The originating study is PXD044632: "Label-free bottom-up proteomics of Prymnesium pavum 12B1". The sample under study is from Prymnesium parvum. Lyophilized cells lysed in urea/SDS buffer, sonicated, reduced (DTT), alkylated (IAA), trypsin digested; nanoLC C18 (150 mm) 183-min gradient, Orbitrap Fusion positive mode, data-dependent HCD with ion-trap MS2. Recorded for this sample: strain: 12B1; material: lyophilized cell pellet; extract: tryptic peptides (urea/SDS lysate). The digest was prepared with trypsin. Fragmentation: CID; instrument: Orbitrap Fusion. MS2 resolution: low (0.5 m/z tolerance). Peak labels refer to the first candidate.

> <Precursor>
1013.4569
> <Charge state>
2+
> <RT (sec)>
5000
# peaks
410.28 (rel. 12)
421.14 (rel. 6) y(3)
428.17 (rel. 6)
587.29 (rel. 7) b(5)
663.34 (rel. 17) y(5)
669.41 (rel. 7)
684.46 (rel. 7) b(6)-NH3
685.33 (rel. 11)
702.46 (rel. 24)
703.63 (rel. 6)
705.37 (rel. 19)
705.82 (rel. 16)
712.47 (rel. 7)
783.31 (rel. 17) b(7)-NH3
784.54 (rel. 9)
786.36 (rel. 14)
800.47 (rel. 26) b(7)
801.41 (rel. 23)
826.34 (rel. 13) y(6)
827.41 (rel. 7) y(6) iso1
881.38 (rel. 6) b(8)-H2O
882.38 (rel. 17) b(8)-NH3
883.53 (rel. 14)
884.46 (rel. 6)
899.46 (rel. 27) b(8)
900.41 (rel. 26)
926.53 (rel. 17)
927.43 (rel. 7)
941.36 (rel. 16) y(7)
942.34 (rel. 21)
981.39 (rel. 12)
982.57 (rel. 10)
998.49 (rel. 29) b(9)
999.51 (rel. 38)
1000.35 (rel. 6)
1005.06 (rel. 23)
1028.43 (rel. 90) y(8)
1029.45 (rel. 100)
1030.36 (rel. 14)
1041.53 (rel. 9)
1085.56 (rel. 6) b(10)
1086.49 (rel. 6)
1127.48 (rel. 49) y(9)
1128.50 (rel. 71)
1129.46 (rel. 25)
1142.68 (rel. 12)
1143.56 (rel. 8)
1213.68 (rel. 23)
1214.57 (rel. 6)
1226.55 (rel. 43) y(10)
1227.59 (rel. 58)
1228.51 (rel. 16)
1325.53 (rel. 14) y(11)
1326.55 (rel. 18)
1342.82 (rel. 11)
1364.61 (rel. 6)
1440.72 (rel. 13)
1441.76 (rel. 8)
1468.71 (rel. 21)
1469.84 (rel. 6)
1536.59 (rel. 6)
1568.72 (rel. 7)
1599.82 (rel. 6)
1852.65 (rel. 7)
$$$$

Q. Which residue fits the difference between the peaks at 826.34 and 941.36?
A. The gap is 115.02, which matches aspartate (D), residue mass 115.03.

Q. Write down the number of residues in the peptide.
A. It contains 17 residues.

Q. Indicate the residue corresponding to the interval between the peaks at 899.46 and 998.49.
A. The gap comes to 99.03. The residue that fits is valine (V), residue mass 99.07.

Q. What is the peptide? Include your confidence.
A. TDIEQNVVVSDYNQMDR
Assignment confidence: 0.99

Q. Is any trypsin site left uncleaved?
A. None present.

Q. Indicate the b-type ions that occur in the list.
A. b5, b7, b8, b9 and b10.

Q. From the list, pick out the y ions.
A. y3, y5, y6, y7, y8, y9, y10 and y11.

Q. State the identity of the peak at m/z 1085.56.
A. It is b(10) at m/z 1085.56: the first 10 residues (TDIEQNVVVS), charge 1+.